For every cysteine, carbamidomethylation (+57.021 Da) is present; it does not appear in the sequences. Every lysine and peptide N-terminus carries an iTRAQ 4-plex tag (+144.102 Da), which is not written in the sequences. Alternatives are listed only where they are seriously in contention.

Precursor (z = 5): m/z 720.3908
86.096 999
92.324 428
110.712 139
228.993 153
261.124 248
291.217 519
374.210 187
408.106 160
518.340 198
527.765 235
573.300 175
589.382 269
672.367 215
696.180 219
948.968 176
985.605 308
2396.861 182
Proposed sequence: GIEEVGPNNVPYIVATITSNSAGGQPVSLANLK
Probability: 60%
Could also be: n/a
Observed mass: 3596.918 Da
Assigned peaks: 86.096 [immonium L/I] | 291.217 [y1] | 985.605 [y8] | 589.382 [y4] | 261.124 [internal PY] | 672.367 [b5] | 518.340 [y3] | 374.210 [internal PYI] | 573.300 [b4]

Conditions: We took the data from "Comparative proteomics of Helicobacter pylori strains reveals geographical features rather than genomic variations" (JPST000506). Conditions of this sample: organism: Helicobacter pylori. Proteins were proteolysed with trypsin.